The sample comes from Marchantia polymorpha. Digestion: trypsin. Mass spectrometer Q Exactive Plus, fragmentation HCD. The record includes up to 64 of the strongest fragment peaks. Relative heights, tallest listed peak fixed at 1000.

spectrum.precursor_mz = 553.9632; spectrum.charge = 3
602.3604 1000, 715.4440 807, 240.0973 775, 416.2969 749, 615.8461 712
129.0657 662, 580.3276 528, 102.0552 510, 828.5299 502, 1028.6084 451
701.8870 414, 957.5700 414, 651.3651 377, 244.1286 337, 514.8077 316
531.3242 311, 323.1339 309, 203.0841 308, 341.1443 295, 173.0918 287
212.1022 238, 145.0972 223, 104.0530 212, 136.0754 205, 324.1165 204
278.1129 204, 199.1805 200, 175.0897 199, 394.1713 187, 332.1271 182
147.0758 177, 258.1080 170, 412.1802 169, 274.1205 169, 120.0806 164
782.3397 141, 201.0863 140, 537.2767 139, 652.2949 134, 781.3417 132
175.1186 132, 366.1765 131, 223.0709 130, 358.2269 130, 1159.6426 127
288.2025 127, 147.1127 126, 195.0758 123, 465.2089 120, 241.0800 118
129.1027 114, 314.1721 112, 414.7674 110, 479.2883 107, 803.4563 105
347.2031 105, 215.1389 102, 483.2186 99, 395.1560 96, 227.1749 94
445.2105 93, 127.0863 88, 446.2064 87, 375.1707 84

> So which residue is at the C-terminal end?
Lysine, K.

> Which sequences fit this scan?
{"EQTAAMAELIADLRK": "secure"}

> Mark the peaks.
a1 at 102.06, imm(M) at 104.05, y1-H2O at 129.10, int(TA-CO) at 145.10, y1 at 147.11, int(TA) at 173.09, int(AM-CO) at 175.09, int(LI-CO) at 199.18, int(AE) at 201.09, int(AM) at 203.08, int(LI) at 227.17, b2-H2O at 240.10, b2-NH3 at 241.08, int(TAA) at 244.13, b2 at 258.11, int(AAM) at 274.12, int(AEL) at 314.17, int(MAE) at 332.13, b3-H2O at 341.14, y6 2+ at 358.23, int(TAAM) at 375.17, b4-H2O at 412.18, y7 2+ at 414.77, y3 at 416.30, int(MAEL) at 445.21, y8 2+ at 479.29, b5-H2O at 483.22, y9 2+ at 514.81, y4 at 531.32, y10 2+ at 580.33, y5 at 602.36, y11 2+ at 615.85, y12 2+ at 651.37, y13 2+ at 701.89, y6 at 715.44, y7 at 828.53, y8 at 957.57, y9 at 1028.61, y10 at 1159.64

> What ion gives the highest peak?
The signal at m/z 602.3604 corresponds to y5, namely the last 5 residues (ADLRK), charge 1+.

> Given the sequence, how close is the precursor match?
The expected m/z is 553.9627, making the error +1.0 ppm.

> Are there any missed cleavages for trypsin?
Count: 1. Location: after R14.

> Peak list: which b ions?
b2.